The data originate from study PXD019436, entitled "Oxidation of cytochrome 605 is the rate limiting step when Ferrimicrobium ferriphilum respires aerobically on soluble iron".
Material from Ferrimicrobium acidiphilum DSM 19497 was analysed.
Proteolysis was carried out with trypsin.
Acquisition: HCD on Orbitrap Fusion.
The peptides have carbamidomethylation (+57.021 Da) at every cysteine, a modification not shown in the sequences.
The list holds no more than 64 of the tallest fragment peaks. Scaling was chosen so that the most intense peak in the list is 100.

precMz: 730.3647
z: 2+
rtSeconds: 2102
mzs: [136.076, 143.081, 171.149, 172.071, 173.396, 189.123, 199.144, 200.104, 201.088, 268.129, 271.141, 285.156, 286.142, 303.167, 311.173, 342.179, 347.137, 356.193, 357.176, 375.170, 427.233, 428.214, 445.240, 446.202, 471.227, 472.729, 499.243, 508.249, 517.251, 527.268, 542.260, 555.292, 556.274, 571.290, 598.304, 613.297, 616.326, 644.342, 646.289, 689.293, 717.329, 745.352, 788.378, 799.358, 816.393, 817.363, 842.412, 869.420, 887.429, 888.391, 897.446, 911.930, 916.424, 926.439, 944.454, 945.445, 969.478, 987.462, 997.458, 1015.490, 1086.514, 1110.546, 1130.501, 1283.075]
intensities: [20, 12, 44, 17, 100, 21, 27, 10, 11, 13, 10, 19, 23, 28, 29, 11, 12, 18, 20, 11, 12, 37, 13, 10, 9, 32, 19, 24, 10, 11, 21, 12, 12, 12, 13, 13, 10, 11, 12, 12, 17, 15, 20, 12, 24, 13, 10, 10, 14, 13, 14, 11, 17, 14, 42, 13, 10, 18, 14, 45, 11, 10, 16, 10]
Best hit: VVGSMAAEAAGAAANGL - firm
Calculated monoisotopic mass: 1458.7137 Da
Precursor error: +0.8 ppm
Share of listed intensity explained: 50%
Cleavages seen: 9 of 16
From protein: NMT1/THI5 like protein (FEAC_16880, A0A0D8FTJ8)
Protein positions: 115-131
Cleavage: one end was not made by the enzyme
Fragment matches:
| m/z | ion |
|---|---|
| 189.123 | y2 |
| 303.167 | y3 |
| 445.240 | y5 |
| 644.342 | y8 |
| 199.144 | b2 |
| 745.352 | b8 |
| 816.393 | b9 |
| 887.429 | b10 |
| 944.454 | b11 |
| 1015.490 | b12 |
| 1086.514 | b13 |
| 285.156 | y3-H2O |
| 286.142 | y3-NH3 |
| 356.193 | y4-H2O |
| 357.176 | y4-NH3 |
| 428.214 | y5-NH3 |
| 556.274 | y7-NH3 |
| 897.446 | y11-H2O |
| 969.478 | y12-NH3 |
| 527.268 | b6-H2O |
| 598.304 | b7-H2O |
| 869.420 | b10-H2O |
| 926.439 | b11-H2O |
| 171.149 | a2 |
| 143.081 | int AA |
| 172.071 | int NG |
| 200.104 | int AAG |
| 201.088 | int AE |
| 271.141 | int AAGA |
| 347.137 | int GSMA |
| 375.170 | int VGSM |